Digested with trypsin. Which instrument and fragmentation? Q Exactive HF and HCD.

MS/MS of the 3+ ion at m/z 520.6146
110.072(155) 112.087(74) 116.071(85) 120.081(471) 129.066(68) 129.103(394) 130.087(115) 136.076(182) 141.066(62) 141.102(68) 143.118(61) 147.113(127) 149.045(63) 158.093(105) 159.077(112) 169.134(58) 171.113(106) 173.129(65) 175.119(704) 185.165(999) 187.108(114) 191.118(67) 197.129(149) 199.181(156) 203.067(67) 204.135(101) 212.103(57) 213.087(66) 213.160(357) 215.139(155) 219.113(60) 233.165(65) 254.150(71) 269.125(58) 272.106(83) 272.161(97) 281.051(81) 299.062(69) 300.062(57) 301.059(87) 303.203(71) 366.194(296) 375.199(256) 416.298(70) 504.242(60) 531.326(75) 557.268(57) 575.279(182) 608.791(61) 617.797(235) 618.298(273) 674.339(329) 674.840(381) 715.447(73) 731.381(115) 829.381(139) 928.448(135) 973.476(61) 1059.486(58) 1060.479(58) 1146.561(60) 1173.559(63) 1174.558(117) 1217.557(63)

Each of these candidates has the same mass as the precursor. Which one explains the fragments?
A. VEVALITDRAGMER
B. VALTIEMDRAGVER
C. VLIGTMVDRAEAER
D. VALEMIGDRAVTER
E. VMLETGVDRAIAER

Which one? C, VLIGTMVDRAEAER.

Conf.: confident
Interpreted peaks:
175.119,y_1 +R
375.199,y_3 +AE
504.242,y_4 +E
575.279,y_5 +A
731.381,y_6 +R
366.194,y_6++
617.797,y_11++
674.339,y_12++ +I
213.160,b_2 +VL
158.093,y_1-NH3
557.268,y_5-H2O
829.381,y_7-NH3
928.448,y_8-NH3
1059.486,y_9-NH3
1217.557,y_11-NH3
608.791,y_11-H2O++
185.165,a_2
141.066,int(GT-H2O)
143.118,int(IG-CO)
159.077,int(GT)
171.113,int(IG)
254.150,int(IGT-H2O)
272.161,int(IGT)
112.087,immonium R-NH3
618.298,y_11++ isotope
674.840,y_12++ isotope